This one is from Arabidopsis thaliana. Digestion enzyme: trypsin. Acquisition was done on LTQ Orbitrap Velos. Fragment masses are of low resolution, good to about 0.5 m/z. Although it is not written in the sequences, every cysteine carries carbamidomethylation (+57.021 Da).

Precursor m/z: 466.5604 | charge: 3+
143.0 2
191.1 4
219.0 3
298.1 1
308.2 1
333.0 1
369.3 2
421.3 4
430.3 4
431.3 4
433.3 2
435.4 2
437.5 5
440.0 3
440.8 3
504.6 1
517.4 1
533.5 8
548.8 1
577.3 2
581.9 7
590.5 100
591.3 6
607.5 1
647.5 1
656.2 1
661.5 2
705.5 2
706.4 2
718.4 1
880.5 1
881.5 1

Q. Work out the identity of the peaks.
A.
m/z 435.4: y3 +FLR
m/z 440.8: y8^2
m/z 533.5: y10^2 +GK
m/z 590.5: y11^2 +N
m/z 219.0: b2 +SM
m/z 191.1: a2

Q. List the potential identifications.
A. SMNGKPM[Oxidation]GGSFLR [0.99]

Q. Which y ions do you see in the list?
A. y3, y8, y10 and y11.

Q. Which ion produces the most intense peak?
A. Ion: y11^2. m/z: 590.5. Corresponds to the last 11 residues (NGKPMGGSFLR), charge 2+.